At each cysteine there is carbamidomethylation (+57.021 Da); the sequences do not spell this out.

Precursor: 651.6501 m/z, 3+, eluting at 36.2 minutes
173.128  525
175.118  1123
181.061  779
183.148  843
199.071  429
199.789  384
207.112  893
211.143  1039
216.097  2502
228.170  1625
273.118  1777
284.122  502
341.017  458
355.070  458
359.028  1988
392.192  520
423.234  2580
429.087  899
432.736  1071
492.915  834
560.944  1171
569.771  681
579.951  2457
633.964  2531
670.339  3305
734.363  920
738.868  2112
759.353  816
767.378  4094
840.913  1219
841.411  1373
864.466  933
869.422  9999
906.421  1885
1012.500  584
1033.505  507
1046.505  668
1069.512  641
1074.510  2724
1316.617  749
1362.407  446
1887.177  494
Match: SQGFGHAAFADRLGDTFR
Certainty: probable
Calculated monoisotopic mass: 1951.9289 Da | Explained intensity: 60% | Backbone bonds with an ion: 8 of 17 | From protein: Fatty-acid-CoA ligase FadD6 (fadD6, I7GER0) | Residues: 441-458 | Taxon: Mycolicibacterium smegmatis | Neutral mass: 1951.928 Da | Order not shown by the fragments: S1-Q2, A7-D11, R12-D15, T16-F17
Annotation: 869.422 y16^2+ | 767.378 y14^2+ | 670.339 y12^2+ | 423.234 y3 | 216.097 b2 | 579.951 y16^3+ | 738.868 y13^2+ | 273.118 b3 | 841.411 y15^2+ 13C | 840.913 y15^2+ | 560.944 y15^3+ | 175.118 y1 | 432.736 y7^2+ | 864.466 y7 | 1033.505 y9-17 | 199.071 b2-17

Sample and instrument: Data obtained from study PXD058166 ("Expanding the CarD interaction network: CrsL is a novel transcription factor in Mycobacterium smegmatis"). The analysed material came from Mycolicibacterium smegmatis. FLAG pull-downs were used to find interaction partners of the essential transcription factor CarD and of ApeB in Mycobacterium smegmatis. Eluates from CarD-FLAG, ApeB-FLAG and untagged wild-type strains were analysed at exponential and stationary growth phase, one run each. Experimental condition: material: cells; genotype: ApeB-FLAG; treatment: anhydrotetracycline induction; dose: 10 ng/mL anhydrotetracycline; time: stationary phase (24 h); medium: Middlebrook 7H9 with 0.2% glycerol and 0.05% Tween 80; extract: anti-FLAG immunoprecipitation eluate. enzyme=trypsin. Spectra were recorded on Orbitrap Fusion Lumos using HCD fragmentation.